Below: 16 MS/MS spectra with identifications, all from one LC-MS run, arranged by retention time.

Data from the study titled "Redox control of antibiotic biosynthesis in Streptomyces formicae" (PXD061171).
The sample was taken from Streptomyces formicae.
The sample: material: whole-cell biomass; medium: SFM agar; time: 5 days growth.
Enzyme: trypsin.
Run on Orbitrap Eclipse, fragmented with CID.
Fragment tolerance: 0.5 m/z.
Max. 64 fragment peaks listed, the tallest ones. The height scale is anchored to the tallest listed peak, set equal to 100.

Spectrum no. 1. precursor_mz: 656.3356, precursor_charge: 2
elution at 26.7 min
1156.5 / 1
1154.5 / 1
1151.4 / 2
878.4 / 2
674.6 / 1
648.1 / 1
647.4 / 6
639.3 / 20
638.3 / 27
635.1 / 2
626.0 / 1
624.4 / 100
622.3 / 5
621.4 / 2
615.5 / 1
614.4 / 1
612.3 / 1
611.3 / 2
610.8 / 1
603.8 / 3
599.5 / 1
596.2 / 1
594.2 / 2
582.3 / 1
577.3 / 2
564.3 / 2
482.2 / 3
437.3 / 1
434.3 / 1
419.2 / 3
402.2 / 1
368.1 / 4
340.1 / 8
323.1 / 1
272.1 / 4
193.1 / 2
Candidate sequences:
- (tmtpro)-ESGGVQQM(ox)R: 0.90
Molecular formula: C46[13C]7H91N15[15N]2O19S | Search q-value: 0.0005
Ions assigned:
368.1	y6^2+
635.1	b4
647.4	p-H2O^2+

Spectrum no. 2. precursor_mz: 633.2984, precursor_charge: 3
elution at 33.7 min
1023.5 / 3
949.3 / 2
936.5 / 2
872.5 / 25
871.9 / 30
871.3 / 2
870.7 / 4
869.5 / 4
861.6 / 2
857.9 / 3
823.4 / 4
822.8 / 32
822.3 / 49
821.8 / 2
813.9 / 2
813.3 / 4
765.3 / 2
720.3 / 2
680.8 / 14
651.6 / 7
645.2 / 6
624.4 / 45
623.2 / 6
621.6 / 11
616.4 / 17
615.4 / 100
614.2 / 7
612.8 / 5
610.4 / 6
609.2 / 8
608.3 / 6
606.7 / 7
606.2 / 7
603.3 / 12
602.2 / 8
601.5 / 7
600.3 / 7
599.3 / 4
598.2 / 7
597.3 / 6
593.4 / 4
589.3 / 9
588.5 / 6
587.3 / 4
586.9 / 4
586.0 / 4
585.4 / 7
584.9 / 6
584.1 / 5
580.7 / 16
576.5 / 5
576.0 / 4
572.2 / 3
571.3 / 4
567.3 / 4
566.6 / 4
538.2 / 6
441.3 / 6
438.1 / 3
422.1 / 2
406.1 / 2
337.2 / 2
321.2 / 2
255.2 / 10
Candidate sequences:
- (tmtpro)-GAGNC(cam)ATSHEAPADVH: 0.99
Molecular formula: C71[13C]7H121N23[15N]2O28S | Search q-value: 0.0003
Ions assigned:
255.2	y2
441.3	y4
538.2	y5
580.7	b9^2+
587.3	b4-NH3
609.2	y6
680.8	b11^2+
822.3	b14^2+
871.9	b15^2+
936.5	b7
1023.5	b8

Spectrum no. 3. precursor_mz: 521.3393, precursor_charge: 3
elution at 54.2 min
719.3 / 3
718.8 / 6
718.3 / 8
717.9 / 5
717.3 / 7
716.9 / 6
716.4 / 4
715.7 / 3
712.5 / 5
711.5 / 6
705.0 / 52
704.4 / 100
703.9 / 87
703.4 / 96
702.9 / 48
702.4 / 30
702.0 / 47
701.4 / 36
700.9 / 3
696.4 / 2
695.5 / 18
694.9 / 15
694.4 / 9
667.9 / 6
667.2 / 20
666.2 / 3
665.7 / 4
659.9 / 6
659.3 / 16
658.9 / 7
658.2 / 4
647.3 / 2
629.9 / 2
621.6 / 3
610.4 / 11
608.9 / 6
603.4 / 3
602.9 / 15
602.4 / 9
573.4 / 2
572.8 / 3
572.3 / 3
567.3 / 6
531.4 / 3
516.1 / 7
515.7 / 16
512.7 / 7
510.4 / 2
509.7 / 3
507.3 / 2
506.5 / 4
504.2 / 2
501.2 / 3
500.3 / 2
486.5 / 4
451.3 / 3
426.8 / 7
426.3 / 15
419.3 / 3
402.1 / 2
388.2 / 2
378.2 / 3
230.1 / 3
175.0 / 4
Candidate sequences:
- (tmtpro)-NK(tmtpro)PLAAIAR: 0.90
Molecular formula: C58[13C]14H126N16[15N]4O17 | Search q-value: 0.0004
Ions assigned:
175.0	y1
419.3	b1
426.3	b2^2+
501.2	y5
515.7	p-H2O^3+
602.9	b6^2+
659.3	b7^2+
694.9	b8^2+
711.5	y7

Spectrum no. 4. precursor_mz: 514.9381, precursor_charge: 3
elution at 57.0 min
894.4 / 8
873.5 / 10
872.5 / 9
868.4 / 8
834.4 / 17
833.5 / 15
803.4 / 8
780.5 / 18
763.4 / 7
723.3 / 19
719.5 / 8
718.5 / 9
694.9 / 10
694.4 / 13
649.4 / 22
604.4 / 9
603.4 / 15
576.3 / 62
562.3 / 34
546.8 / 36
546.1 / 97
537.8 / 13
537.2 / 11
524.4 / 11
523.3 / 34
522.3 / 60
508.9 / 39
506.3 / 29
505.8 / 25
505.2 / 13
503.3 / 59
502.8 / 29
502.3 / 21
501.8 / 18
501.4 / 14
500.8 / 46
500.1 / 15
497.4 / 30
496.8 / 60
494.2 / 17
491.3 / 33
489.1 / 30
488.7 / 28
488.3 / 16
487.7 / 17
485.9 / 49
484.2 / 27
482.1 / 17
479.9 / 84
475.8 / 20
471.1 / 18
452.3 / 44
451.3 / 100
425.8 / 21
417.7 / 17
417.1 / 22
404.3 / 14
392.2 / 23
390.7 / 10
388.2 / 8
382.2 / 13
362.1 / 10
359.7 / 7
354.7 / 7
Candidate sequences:
- (tmtpro)-VGDFGNSGIVHH: 0.99
Molecular formula: C62[13C]7H104N18[15N]2O20 | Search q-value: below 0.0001
Ions assigned:
382.2	y7^2+
392.2	y3
404.3	b1
484.2	y9^2+
491.3	b7^2+
505.2	y4
562.3	y5
576.3	b3 or b9^2+
649.4	y6
694.4	b11^2+
723.3	b4
763.4	y7
780.5	b5
803.4	y8-NH3
894.4	b6

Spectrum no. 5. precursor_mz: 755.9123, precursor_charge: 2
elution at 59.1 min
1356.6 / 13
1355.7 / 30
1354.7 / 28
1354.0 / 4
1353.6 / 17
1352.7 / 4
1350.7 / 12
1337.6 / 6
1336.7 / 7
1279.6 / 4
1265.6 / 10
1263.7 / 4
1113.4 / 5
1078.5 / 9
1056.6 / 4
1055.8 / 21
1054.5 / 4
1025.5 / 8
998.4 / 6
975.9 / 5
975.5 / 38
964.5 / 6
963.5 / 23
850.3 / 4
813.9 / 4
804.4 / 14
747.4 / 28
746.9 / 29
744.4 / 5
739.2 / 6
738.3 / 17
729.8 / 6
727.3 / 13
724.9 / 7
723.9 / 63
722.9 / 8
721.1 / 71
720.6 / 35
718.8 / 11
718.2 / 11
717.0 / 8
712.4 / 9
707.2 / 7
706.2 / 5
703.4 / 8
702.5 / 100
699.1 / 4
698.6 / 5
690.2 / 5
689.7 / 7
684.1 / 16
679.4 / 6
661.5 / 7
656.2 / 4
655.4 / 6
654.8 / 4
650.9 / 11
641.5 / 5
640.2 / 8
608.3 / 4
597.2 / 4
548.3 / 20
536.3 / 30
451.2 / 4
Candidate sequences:
- (tmtpro)-QDIAQDYVVR: 0.99
Molecular formula: C60[13C]7H108N16[15N]2O21 | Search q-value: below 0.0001
Ions assigned:
536.3	y4
548.3	b2
661.5	b3
746.9	p-H2O^2+
963.5	y8
964.5	y8 isotope
975.5	b6
1078.5	y9
1336.7	b9
1337.6	b9 isotope

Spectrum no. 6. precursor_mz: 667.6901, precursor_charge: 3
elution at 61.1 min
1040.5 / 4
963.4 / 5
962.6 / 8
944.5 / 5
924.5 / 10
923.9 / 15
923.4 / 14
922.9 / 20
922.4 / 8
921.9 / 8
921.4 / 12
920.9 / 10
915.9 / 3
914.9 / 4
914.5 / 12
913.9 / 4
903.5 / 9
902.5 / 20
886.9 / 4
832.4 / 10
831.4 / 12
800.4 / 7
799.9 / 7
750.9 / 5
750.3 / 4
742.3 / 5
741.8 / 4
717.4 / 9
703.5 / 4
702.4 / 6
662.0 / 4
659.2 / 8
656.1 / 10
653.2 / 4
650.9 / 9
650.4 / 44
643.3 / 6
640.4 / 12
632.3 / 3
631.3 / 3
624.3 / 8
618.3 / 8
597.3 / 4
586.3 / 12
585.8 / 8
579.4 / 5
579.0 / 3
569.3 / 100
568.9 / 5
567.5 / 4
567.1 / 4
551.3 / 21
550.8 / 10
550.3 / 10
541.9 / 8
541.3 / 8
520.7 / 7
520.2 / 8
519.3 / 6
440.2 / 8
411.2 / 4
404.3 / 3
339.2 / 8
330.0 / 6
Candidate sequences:
- (tmtpro)-VDVVTGSHAEAEVLDR: 0.99
Molecular formula: C79[13C]7H142N22[15N]2O30 | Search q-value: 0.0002
Ions assigned:
404.3	b1
519.3	b2
520.2	y9^2+
550.3	b8^2+
586.3	b9^2+
618.3	b3
631.3	y5
650.4	b10^2+
702.4	y6
717.4	b4
831.4	y7
902.5	y8
903.5	y8 isotope
914.5	b15^2+
944.5	b7-H2O
962.6	b7
963.4	b7 isotope

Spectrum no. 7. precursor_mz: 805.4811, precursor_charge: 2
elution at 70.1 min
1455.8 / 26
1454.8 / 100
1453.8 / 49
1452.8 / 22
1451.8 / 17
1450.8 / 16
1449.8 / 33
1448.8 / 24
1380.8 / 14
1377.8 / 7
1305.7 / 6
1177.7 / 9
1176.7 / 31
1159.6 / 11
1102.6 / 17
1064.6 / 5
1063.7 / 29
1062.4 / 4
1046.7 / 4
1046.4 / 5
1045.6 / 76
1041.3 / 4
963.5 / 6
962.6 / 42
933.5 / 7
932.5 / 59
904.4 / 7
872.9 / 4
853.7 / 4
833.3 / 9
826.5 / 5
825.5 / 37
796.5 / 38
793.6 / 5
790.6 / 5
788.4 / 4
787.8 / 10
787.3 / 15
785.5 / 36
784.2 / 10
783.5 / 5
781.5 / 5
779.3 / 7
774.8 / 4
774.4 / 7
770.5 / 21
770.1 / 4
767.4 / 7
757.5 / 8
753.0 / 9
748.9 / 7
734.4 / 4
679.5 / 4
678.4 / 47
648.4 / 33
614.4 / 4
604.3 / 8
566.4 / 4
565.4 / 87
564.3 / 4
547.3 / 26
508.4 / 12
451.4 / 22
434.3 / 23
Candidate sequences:
- (tmtpro)-ELTHFIGGK(tmtpro): 0.99
Molecular formula: C62[13C]14H122N14[15N]4O19 | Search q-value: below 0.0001
Ions assigned:
434.3	b1
451.4	y1
508.4	y2
547.3	b2
565.4	y3
566.4	y3 isotope
648.4	b3
678.4	y4
679.5	y4 isotope
757.5	a4
767.4	b4-H2O
785.5	b4
796.5	p-H2O^2+
825.5	y5
826.5	y5 isotope
932.5	b5
933.5	b5 isotope
962.6	y6
963.5	y6 isotope
1045.6	b6
1063.7	y7
1064.6	y7 isotope
1102.6	b7
1159.6	b8
1176.7	y8
1177.7	y8 isotope

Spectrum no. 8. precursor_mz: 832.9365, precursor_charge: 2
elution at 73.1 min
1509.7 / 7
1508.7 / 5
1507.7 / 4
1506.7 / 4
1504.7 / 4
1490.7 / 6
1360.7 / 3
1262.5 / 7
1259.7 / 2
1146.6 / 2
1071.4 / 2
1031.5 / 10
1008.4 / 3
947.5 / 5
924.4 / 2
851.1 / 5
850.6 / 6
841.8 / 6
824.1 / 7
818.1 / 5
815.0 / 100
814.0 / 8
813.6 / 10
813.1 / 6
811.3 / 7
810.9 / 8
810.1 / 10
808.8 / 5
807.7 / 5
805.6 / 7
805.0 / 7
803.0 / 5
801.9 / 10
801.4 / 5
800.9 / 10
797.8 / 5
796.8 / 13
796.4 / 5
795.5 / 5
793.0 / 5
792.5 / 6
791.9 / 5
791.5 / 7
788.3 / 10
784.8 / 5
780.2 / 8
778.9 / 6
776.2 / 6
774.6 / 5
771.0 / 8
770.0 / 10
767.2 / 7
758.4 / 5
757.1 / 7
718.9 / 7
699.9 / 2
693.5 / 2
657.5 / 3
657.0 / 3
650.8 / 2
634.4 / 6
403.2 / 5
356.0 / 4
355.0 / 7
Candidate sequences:
- (tmtpro)-TLDAIEAEDLDR: 0.90
Molecular formula: C64[13C]7H118N16[15N]2O27 | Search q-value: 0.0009
Ions assigned:
403.2	y3
634.4	b3
947.5	b6
1031.5	y9
1146.6	y10
1259.7	y11
1262.5	b9
1490.7	b11

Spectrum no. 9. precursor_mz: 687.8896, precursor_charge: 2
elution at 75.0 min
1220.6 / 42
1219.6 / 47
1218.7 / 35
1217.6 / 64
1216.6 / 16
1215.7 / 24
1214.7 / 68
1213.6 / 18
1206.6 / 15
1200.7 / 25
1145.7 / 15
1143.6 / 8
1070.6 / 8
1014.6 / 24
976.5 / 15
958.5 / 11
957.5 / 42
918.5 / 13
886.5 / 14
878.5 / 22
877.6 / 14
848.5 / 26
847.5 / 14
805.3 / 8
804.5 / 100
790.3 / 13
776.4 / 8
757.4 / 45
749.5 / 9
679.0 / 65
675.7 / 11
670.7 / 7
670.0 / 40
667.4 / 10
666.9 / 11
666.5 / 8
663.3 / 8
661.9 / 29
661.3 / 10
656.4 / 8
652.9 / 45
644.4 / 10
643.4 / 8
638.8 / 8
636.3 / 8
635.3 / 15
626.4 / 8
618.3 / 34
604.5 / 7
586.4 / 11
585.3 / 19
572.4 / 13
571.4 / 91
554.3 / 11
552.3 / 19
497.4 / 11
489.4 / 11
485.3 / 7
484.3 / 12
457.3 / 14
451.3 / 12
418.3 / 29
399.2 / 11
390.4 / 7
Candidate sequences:
- (tmtpro)-LAEGEPLWR: 0.99
Molecular formula: C57[13C]7H100N14[15N]2O17 | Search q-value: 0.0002
Ions assigned:
390.4	a1
418.3	b1
457.3	y3-NH3
489.4	b2
554.3	y4-NH3
571.4	y4
572.4	y4 isotope
618.3	b3
679.0	p-H2O^2+
757.4	y6
804.5	b5
805.3	b5 isotope
886.5	y7
957.5	y8
958.5	y8 isotope
1014.6	b7
1200.7	b8

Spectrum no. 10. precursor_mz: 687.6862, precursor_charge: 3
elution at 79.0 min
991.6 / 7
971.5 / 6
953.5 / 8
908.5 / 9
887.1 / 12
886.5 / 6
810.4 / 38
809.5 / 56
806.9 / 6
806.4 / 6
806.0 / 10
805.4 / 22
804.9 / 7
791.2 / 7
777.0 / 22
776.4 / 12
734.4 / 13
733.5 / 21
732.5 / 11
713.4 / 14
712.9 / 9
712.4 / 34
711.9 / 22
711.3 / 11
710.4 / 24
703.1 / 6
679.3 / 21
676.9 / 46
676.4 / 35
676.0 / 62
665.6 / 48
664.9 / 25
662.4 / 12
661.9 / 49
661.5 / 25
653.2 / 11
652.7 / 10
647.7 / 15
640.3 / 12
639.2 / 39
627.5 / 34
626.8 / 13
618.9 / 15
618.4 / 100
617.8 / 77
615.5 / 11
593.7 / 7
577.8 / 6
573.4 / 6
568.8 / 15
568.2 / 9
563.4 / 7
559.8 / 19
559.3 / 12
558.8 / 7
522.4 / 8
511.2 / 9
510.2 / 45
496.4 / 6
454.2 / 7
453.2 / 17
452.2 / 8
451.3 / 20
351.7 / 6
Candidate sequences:
- (tmtpro)-SDLPFTSTVVAEGYDR: 0.90
Molecular formula: C85[13C]7H142N20[15N]2O31 | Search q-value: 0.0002
Ions assigned:
453.2	y3
454.2	y3 isotope
496.4	y9-H2O^2+
510.2	y4
511.2	y4 isotope
617.8	b9-H2O^2+
626.8	b9^2+
639.2	y5
640.3	y5 isotope
676.4	b10^2+
710.4	y6
711.3	y6 isotope
711.9	b11^2+
776.4	b12^2+
805.4	b13^2+
809.5	y7
810.4	y7 isotope
886.5	b14^2+
908.5	y8
991.6	y9-H2O

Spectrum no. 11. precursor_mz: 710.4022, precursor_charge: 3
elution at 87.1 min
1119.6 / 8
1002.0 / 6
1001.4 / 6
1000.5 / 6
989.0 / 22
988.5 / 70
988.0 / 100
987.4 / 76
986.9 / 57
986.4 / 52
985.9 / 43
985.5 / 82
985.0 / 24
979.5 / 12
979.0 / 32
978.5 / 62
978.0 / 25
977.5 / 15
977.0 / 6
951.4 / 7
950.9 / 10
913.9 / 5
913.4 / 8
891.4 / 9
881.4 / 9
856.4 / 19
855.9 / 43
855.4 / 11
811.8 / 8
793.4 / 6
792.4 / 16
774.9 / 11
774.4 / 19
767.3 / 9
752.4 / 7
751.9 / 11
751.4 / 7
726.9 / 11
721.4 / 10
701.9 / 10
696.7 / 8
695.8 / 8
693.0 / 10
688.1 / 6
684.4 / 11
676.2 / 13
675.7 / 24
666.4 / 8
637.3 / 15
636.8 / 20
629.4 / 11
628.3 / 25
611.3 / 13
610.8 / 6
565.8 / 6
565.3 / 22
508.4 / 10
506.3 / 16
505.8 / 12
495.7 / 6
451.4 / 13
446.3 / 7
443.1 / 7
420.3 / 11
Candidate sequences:
- (tmtpro)-DTAEAVVELLRPVQER: 0.90
Molecular formula: C86[13C]7H158N24[15N]2O30 | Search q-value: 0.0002
Ions assigned:
420.3	b1
505.8	y8^2+
610.8	y10-H2O^2+
628.3	y5
629.4	y5 isotope
721.4	b4
751.9	b11^2+
767.3	y6-NH3
774.4	b5-H2O
792.4	b5
793.4	b5 isotope
855.9	y15^2+
891.4	b6
978.5	b15^2+
1119.6	b8

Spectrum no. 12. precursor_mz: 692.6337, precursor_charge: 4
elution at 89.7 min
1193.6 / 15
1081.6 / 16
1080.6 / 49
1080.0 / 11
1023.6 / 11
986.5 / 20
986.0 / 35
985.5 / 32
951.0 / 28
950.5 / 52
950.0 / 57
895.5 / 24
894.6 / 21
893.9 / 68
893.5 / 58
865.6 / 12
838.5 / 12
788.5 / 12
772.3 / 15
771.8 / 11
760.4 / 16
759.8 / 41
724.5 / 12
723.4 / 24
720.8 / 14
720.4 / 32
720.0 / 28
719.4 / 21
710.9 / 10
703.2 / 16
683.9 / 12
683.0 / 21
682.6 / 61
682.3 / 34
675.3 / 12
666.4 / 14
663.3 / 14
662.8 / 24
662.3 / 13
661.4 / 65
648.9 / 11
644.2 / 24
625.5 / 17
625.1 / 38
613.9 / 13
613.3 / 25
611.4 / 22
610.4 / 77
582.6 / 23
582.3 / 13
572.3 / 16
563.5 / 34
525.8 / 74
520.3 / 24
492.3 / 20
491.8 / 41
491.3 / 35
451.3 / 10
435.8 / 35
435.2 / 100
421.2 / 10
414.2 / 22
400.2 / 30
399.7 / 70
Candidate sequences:
- (tmtpro)-ADVAHAIGADVLHLGQGDLPVPAAR: 0.99
Molecular formula: C116[13C]7H200N34[15N]2O36 | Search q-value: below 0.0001
Ions assigned:
399.7	b5^2+
414.2	y4
435.2	b6^2+
491.3	b2
491.8	b7^2+
520.3	b8^2+
525.8	b13^3+
563.5	b14^3+
572.3	b3-H2O
610.4	y6
611.4	y6 isotope
613.3	b10^2+
625.1	b16^3+
661.4	b4
662.3	b4 isotope
662.8	b11^2+
682.6	b18^3+
703.2	y21^3+
719.4	b12^2+
720.4	b19^3+
723.4	y7
724.5	y7 isotope
759.8	y23^3+
772.3	y15^2+
838.5	y8
893.9	y18^2+
895.5	y9
950.0	y19^2+
986.0	y20^2+
1023.6	y10
1080.6	y11
1081.6	y11 isotope
1193.6	y12

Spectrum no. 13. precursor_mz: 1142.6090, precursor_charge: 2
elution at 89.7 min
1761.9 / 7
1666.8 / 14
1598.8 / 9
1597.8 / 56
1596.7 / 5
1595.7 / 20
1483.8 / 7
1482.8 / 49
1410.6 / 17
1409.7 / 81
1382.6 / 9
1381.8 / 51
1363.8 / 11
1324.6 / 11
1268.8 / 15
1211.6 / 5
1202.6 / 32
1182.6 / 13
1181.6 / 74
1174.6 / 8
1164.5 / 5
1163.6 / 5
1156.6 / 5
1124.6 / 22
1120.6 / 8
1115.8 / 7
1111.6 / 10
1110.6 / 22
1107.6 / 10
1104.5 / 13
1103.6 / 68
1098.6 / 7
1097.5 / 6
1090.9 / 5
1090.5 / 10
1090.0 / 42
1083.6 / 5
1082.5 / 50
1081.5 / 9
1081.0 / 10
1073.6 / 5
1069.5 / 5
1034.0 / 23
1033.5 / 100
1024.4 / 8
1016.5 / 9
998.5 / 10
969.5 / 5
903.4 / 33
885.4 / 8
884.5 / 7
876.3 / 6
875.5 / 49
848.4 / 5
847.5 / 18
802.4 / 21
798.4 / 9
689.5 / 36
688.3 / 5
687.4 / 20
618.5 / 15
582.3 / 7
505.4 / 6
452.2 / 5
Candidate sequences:
- (tmtpro)-SLLAWPTTPESPIAEDPR: 0.90
Molecular formula: C97[13C]7H163N23[15N]2O32 | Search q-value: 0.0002
Ions assigned:
505.4	b2
618.5	b3
689.5	b4
798.4	y14^2+
847.5	a5
875.5	b5
876.3	b5 isotope
884.5	y8
1073.6	b7
1110.6	y10
1111.6	y10 isotope
1156.6	b8-H2O
1174.6	b8
1211.6	y11
1409.7	y13
1410.6	y13 isotope
1595.7	y14
1596.7	y14 isotope
1666.8	y15
1761.9	y16-H2O

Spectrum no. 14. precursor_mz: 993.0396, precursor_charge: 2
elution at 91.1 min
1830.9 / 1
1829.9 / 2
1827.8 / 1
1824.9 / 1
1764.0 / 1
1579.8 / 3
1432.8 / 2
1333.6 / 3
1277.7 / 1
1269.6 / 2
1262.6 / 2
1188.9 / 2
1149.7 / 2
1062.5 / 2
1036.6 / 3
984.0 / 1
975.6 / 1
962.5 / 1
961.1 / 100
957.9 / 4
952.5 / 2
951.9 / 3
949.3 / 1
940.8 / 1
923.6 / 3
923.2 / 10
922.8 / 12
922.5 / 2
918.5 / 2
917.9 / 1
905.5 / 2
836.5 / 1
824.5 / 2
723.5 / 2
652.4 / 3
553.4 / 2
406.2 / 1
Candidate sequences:
- (tmtpro)-TFVATVLLQM(ox)EAEGR: 0.90
Molecular formula: C81[13C]7H146N20[15N]2O27S | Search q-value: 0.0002
Ions assigned:
406.2	b1
652.4	b3
723.5	b4
824.5	b5
905.5	b6-H2O
1036.6	b7
1062.5	y9
1149.7	b8
1333.6	y12
1579.8	y14

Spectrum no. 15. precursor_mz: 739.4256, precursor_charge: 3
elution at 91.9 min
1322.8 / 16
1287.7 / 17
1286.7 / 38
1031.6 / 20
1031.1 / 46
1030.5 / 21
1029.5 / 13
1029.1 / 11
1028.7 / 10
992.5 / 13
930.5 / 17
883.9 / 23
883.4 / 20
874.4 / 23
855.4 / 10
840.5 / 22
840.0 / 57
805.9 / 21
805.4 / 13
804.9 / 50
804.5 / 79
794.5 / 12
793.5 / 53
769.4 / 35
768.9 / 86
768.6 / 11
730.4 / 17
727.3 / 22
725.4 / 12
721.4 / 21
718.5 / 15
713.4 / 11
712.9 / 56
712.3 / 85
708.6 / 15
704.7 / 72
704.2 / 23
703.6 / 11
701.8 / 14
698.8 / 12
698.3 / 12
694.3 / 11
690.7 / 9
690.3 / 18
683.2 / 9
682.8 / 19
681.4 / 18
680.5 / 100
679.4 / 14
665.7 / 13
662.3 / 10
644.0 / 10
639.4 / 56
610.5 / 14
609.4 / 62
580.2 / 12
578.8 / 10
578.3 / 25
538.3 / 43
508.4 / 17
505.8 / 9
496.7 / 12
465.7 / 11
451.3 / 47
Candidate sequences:
- (tmtpro)-DQTLFTYLHLAASK(tmtpro): 0.90
Molecular formula: C90[13C]14H164N20[15N]4O28 | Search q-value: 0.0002
Ions assigned:
451.3	y1
465.7	y6^2+
538.3	y2
578.3	b7-H2O^2+
609.4	y3
610.5	y3 isotope
644.0	b8^2+
680.5	y4
681.4	y4 isotope
712.3	b9^2+
768.9	b10^2+
793.5	y5
794.5	y5 isotope
804.5	b11^2+
840.0	b12^2+
883.4	b13^2+
930.5	y6
1286.7	b8
1287.7	b8 isotope

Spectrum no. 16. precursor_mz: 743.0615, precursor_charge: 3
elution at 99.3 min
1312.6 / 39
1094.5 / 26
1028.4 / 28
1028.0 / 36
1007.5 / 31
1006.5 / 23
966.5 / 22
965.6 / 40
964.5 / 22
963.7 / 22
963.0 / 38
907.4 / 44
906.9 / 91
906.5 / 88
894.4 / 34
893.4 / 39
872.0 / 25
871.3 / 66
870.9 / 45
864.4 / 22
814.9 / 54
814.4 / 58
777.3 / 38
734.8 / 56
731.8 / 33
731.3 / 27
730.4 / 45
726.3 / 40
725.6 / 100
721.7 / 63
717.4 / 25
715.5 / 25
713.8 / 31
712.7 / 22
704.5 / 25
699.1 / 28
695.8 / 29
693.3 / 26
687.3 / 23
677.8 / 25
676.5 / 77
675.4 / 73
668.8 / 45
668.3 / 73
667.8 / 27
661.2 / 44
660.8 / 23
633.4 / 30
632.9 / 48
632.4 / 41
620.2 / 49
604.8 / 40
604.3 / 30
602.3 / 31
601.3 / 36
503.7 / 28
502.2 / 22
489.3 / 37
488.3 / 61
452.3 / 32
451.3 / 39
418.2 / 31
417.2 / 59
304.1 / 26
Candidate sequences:
- (tmtpro)-ALWPAYQEAYELALER: 0.99
Molecular formula: C98[13C]7H156N22[15N]2O29 | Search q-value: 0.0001
Ions assigned:
304.1	y2
417.2	y3
488.3	y4
503.7	b6^2+
601.3	y5
632.4	b8^2+
668.3	b9^2+
675.4	b3
693.3	y11^2+
730.4	y6
731.3	y6 isotope
777.3	y13^2+
814.4	b11^2+
870.9	b12^2+
893.4	y7
906.5	b13^2+
964.5	y8
1006.5	b6